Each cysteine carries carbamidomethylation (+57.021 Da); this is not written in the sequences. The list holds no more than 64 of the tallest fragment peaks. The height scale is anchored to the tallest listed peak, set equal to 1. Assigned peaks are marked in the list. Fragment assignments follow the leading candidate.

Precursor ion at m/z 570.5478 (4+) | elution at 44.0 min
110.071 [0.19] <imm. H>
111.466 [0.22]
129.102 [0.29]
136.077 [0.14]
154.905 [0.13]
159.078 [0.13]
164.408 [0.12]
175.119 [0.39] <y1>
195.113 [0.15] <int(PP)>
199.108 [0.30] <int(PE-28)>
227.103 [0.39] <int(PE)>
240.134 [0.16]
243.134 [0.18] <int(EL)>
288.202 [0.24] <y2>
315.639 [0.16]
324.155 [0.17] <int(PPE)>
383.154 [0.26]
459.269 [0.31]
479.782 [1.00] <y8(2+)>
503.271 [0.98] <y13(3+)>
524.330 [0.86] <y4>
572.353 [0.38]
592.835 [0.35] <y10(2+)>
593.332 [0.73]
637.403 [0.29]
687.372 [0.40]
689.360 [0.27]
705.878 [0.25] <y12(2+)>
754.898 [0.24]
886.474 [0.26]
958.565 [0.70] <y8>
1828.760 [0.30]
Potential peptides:
* EELETVAPPEPEPSHIHVLR	high
Mods: none
Chemical formula: C101H159N27O33
Matched intensity: 56%
Cleavages seen: 7 of 19
From protein: Cilia- and flagella-associated protein 119 (CFAP119, A1A4V9)
Position in protein: 260-279
Neutral mass: 2278.162 Da

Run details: The sample analysed here came from Homo sapiens. Peptides were produced with trypsin as the protease. The peptide ions were fragmented by HCD.